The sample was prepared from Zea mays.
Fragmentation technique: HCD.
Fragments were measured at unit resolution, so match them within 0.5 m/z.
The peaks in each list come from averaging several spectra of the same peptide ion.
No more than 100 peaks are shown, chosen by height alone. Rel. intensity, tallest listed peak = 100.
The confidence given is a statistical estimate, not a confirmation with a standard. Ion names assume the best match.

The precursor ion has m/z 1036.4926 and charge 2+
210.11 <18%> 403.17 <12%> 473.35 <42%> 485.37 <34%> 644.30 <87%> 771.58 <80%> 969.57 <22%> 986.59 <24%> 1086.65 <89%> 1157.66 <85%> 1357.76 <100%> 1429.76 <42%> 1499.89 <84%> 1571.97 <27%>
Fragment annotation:
473.35 → y4
771.58 → y8
1086.65 → y11 +EGE
1157.66 → y12 +A
1357.76 → y14 +EA
1499.89 → y16 +AA
644.30 → b7
986.59 → b11
1429.76 → b16
969.57 → b11-NH3
403.17 → a4
Peptide call: ADN[Deamidated]EAAAAEAAEGEGAVATKPK (90%)
Chemical formula: C85H138N24O36 | Bond coverage: 8 of 21 | Order not fixed by the main ion series: A1-A6, E9-A10, E12-E14, G15-A16, V17-A18, T19-K22